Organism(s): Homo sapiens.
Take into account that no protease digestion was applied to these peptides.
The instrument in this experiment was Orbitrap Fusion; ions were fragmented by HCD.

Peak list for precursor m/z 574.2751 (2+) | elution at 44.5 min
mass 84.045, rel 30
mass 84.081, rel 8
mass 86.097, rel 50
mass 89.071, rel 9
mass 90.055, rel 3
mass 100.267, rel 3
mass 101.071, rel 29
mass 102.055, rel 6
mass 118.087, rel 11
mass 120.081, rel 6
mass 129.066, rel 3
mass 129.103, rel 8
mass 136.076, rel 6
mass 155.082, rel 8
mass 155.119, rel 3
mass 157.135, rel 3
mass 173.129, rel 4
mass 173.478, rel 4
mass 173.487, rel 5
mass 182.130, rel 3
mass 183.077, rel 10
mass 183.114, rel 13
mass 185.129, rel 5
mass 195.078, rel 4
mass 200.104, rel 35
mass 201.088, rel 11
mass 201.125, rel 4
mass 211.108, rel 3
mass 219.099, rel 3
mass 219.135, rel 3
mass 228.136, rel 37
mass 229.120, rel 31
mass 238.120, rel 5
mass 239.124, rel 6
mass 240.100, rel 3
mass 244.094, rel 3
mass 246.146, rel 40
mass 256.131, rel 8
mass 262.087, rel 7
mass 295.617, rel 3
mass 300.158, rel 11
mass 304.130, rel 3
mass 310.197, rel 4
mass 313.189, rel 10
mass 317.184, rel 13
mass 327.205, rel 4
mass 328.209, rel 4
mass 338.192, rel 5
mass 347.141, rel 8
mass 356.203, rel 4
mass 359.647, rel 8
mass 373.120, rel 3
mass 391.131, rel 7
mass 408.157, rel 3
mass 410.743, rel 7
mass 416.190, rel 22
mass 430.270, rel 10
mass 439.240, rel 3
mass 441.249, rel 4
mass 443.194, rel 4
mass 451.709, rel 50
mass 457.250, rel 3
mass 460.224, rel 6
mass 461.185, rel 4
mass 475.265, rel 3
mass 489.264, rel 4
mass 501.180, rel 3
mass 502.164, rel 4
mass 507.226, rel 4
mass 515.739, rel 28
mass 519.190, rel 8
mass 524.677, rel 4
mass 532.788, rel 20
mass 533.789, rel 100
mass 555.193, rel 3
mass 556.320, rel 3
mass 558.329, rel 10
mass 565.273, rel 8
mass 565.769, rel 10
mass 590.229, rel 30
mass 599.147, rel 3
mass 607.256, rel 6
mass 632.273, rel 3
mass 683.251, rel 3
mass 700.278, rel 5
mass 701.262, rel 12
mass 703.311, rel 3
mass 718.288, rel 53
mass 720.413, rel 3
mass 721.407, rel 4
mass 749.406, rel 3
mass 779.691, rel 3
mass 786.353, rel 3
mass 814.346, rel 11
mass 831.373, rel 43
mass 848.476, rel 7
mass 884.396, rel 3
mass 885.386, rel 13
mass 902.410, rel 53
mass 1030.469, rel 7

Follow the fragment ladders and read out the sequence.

The precursor, m/z 574.2751 with charge state 2+, has neutral mass 1146.536 Da.

Stepping through the y ions from the C-terminus, beginning from water plus a proton (19.018):
y1 118.087: +99.069 = V
y2 246.146: +128.059 = Q
y3 317.184: +71.038 = A
y4 430.270: +113.086 = L/I
y5 558.329: +128.059 = Q
From the last y ion to the intact peptide (MH+): 589.21 = an unread stretch

b ladder (N-terminus first), start = proton (1.007):
b2 200.104: +199.097 = a gap that could be A + Q
b3 347.141: +147.037 = M(+15.99)
b4 461.185: +114.044 = N
b5 590.229: +129.044 = E
b6 718.288: +128.059 = Q
b7 831.373: +113.085 = L/I
b8 902.410: +71.037 = A
b9 1030.469: +128.059 = Q
Between the last b ion and the whole peptide (MH+ - H2O): 99.06 = V

So far the sequence reads (199.097 Da)M[+15.9949]NEQLAQV, with masses in place of the unread parts. L stands for leucine or isoleucine, which have the same mass.

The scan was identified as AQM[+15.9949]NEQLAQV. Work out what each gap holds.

AQ weighs 199.096, for the gap of 199.097.
The whole peptide comes to 1146.534 Da, against 1146.536 measured.

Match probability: 99%
Matched peaks:
* 118.087 = y1
* 246.146 = y2
* 317.184 = y3
* 430.270 = y4
* 558.329 = y5
* 200.104 = b2
* 347.141 = b3
* 461.185 = b4
* 590.229 = b5
* 718.288 = b6
* 831.373 = b7
* 902.410 = b8
* 1030.469 = b9
* 228.136 = y2-18
* 229.120 = y2-17
* 300.158 = y3-17
* 183.077 = b2-17
* 700.278 = b6-18
* 701.262 = b6-17
* 814.346 = b7-17
* 884.396 = b8-18
* 885.386 = b8-17
* 565.273 = prec-18^2+
* 565.769 = prec-17^2+
* 157.135 = internal LA-28
* 185.129 = internal LA
* 244.094 = internal NE
* 262.087 = internal M[+15.9949]N
* 313.189 = internal QLA
* 373.120 = internal M[+15.9949]NE-18
* 391.131 = internal M[+15.9949]NE
* 441.249 = internal QLAQ
* 519.190 = internal QM[+15.9949]NE
* 84.045 = immonium E-18
* 86.097 = immonium L/I
* 101.071 = immonium Q
* 102.055 = immonium E